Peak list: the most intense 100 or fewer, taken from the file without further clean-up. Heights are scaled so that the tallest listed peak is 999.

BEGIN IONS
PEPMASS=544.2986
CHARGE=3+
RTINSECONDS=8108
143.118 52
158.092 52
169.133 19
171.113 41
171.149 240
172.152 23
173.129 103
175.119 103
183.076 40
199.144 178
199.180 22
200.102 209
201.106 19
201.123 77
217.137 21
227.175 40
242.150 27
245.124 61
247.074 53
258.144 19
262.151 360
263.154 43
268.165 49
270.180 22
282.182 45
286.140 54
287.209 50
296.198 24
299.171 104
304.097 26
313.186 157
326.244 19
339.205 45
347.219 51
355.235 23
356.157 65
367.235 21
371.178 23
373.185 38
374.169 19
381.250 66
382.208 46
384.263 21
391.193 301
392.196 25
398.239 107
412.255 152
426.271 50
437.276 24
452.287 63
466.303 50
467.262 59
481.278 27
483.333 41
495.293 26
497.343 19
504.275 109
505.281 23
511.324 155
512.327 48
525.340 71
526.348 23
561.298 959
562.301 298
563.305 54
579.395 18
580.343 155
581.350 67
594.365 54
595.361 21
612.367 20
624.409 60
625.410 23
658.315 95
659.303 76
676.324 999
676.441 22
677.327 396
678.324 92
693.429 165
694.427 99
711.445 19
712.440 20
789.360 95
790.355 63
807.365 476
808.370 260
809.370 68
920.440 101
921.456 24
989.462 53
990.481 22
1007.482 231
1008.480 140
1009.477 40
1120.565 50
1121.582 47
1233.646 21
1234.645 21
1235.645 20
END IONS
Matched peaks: y1 +R at 175.119 | y7 at 807.365 | y9 +SL at 1007.482 | y10 +L at 1120.565 | y11 +L at 1233.646 | b2 +VV at 199.144 | b3 +A at 270.180 | b4 +Q at 398.239 | b5 +L at 511.324 | b6 +L at 624.409 | b7 +S at 711.445 | y1-NH3 at 158.092 | y7-H2O at 789.360 | b7-H2O at 693.429 | a2 at 171.149 | int. DGL at 286.140 | int. VAQ at 299.171 | int. AQL at 313.186 | int. QLL at 355.235 | int. VAQL at 412.255 | int. AQLL at 426.271 | a2 isotope at 172.152 | b5 isotope at 512.327 | b6 isotope at 625.410 | b7-H2O isotope at 694.427 | y7 isotope at 808.370 | y7 2nd isotope at 809.370 | y9 isotope at 1008.480 | y9 2nd isotope at 1009.477 | y11 isotope at 1234.645 | y11 2nd isotope at 1235.645
Rank 1: VVAQLLSLM[+15.9949]DGLEAR (0.99)
Modifications: oxidation on M9
Calculated monoisotopic mass: 1629.8760 Da
Precursor error: -1.2 ppm
Share of listed intensity explained: 34%
Backbone bonds with an ion: 8 of 14
Neutral mass: 1629.874 Da
Order not fixed by the main ion series: M9-A14

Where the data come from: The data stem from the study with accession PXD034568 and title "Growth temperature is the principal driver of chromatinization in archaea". Proteolysis: trypsin. Data were collected with HCD fragmentation on Q Exactive.